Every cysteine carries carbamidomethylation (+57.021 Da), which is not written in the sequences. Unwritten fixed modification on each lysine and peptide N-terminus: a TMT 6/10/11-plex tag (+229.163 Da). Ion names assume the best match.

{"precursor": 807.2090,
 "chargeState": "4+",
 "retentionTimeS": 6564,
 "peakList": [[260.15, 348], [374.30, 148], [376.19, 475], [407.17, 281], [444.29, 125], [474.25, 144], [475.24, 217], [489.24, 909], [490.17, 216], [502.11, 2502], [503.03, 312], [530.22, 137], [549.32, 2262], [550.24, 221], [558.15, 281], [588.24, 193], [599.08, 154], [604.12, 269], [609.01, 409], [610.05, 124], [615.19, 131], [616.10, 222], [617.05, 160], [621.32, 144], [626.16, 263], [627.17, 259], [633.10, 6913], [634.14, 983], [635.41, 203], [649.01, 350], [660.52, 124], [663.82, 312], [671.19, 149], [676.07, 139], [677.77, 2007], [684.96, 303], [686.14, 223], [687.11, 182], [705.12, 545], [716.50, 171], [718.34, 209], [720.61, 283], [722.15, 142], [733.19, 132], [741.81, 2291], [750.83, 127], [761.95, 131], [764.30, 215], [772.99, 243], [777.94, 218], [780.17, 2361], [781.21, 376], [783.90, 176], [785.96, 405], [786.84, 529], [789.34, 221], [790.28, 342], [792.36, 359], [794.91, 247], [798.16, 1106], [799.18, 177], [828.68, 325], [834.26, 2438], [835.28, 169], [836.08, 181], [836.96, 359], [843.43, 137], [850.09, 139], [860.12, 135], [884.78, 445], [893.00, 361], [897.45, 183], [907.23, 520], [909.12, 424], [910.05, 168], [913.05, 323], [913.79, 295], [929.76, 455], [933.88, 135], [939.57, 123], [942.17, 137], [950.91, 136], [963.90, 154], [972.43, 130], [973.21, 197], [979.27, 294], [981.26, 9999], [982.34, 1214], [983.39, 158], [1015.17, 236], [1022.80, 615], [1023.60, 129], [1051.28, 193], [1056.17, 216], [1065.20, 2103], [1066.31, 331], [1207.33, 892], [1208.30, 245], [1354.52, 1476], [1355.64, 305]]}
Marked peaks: 376.19 y1 +K | 489.24 y2 +L | 549.32 y8++ | 785.96 y13++ | 893.00 y15++ +LT | 979.27 y17++ +GD | 929.76 b16++ | 1065.20 b19++ +DGV | 490.17 y2 isotope
Best candidate: TNIILLGDSIGDLTMADGVPGVQNILK - 90%
Calculated mass: 3224.8096 Da; Mass error: -0.8 ppm; Matched intensity: 12%; Protein: 7-methylguanosine phosphate-specific 5'-nucleotidase (Nt5c3b, Q3UFY7); Location: 223-249; Species: Mus musculus; Measured neutral mass: 3224.807 Da

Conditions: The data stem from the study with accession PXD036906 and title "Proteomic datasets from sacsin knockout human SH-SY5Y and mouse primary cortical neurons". Sample origin: Mus musculus. Digestion protease: trypsin. MS2 fragmentation method: CID. Low-resolution MS/MS; allow 0.5 m/z on fragment masses.